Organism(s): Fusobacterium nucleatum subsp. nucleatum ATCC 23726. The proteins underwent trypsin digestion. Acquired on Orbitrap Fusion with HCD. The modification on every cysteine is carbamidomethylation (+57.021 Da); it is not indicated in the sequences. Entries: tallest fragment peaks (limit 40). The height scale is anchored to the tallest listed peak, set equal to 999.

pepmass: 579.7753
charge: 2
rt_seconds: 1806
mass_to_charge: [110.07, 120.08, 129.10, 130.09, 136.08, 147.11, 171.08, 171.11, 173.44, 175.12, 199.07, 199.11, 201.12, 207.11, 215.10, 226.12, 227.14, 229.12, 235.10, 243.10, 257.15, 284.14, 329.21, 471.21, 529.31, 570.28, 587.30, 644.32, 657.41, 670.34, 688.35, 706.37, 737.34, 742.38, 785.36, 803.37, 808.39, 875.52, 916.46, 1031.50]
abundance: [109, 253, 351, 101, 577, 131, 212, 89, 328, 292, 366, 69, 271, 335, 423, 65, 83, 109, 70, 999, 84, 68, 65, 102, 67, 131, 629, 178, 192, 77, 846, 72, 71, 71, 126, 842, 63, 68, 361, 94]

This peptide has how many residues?
9 amino acid residues.

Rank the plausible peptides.
[Delta:H(2)C(2)]-TDIDTPWER (85%)

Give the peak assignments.
b2 243.10, y5 688.35, y6 803.37, y4 587.30, a2 215.10, y7 916.46, y1 175.12, DI-CO internal 201.12, y4-NH3 570.28, y6-H2O 785.36, DI internal 229.12, b4 471.21, y8 1031.50, TP-CO internal 171.11, y5-H2O 670.34, TP internal 199.11, PW internal 284.14

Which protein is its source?
S-adenosylmethionine synthase (metK, Q8RGE5), residues 362 to 370.

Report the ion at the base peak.
For m/z 243.10, the assignment is b2: the first 2 residues (TD), charge 1+.